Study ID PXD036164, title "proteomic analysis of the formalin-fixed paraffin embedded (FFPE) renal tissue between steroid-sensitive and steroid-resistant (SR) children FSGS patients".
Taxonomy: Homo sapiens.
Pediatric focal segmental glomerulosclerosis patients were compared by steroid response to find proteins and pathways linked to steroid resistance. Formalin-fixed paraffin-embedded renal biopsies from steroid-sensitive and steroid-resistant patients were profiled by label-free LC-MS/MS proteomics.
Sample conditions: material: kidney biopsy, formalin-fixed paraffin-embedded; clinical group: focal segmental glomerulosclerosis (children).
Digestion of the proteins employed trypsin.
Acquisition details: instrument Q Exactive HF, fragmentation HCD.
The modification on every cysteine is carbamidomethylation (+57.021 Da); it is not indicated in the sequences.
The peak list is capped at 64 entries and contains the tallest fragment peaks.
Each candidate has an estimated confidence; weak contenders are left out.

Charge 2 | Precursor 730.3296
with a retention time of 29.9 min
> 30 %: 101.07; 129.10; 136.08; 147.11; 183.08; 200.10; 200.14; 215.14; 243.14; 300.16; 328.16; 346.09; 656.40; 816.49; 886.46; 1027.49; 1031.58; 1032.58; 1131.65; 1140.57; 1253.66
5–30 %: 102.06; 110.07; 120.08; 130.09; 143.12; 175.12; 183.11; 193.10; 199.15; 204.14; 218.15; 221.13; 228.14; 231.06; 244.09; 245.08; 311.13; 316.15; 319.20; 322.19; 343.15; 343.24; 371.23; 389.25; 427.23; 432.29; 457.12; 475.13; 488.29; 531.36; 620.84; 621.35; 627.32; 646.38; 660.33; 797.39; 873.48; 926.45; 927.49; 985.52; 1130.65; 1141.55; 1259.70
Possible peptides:
- [+27.9949]-SDDEVDDPAVELK (prob. 0.75)
- S[+27.9949]DDEVDDPAVELK (prob. 0.10)
Protein's organism: Homo sapiens | Observed mass: 1458.645 Da
Peak identities for the first candidate:
y6+ 656.40
y1+ 147.11
b3+ 346.09
y1-H2O+ 129.10
y8+ 886.46
b4+ 475.13
b2+ 231.06
y9+ 985.52
imm(E) 102.06
y3+ 389.25
b4-H2O+ 457.12
y1-NH3+ 130.09
y3-H2O+ 371.23